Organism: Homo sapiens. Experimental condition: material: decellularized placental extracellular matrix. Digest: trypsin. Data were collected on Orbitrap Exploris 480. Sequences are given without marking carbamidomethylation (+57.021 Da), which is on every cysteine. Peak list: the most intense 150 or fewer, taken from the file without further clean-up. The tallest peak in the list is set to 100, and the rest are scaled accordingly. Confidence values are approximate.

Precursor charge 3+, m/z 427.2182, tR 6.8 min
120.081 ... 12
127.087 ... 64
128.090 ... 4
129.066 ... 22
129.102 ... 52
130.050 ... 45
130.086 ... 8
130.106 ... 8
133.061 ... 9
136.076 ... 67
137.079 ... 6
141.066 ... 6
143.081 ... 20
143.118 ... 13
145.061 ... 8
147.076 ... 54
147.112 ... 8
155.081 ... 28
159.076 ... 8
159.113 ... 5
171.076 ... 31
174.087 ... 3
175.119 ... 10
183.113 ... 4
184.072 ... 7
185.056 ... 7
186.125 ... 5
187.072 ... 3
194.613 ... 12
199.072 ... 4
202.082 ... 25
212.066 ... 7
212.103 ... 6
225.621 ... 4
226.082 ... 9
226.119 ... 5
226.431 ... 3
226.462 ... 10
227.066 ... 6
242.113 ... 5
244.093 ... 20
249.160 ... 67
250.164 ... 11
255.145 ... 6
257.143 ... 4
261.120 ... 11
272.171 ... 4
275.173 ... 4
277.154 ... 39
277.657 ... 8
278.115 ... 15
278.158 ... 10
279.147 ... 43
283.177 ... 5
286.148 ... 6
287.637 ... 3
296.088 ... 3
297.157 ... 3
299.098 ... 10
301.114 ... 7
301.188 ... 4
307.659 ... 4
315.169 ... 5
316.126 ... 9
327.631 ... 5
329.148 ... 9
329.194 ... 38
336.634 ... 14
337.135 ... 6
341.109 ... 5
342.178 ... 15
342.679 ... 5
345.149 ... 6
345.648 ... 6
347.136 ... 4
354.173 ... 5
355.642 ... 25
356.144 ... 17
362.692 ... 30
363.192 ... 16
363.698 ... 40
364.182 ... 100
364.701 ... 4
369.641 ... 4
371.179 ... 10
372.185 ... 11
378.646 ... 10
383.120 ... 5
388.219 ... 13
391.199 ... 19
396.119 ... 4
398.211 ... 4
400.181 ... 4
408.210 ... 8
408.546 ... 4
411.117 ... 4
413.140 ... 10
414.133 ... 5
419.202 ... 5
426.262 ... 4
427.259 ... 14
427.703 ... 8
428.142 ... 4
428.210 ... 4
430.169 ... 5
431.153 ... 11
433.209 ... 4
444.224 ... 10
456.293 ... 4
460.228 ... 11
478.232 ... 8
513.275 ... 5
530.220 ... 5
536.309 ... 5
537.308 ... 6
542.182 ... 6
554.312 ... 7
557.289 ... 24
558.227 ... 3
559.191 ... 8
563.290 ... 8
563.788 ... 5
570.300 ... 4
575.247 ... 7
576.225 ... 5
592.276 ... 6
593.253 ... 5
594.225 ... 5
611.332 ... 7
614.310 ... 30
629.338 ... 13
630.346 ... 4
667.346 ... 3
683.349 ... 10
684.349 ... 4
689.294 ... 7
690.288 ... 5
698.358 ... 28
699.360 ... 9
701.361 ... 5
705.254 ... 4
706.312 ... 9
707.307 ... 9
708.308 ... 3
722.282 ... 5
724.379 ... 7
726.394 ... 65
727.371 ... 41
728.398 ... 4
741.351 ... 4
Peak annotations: [(127.09, "a2+"), (128.09, "a2+ isotope"), (155.08, "b2+"), (175.12, "y1+"), (212.10, "b3+"), (255.15, "y2-NH3+"), (272.17, "y2+"), (315.17, "y6++"), (329.19, "y3+"), (363.70, "y7++"), (408.21, "y13+++"), (408.55, "y13+++ isotope"), (444.22, "y4+"), (554.31, "y5-H2O+"), (563.29, "y12++"), (563.79, "y12++ isotope"), (611.33, "y6-H2O+"), (629.34, "y6+"), (630.35, "y6+ isotope"), (726.39, "y7+")]
Interpretation: GPGADGVPGKDGPR
Est. probability: 0.99
Chemical formula: C53H86N18O19
Theoretical neutral mass: 1278.6317 Da
Error: +0.9 ppm
Protein: Collagen alpha-1(III) chain (COL3A1, P02461)
Position in protein: 748-761
Protein's organism: Homo sapiens
Termini: one end was not made by the enzyme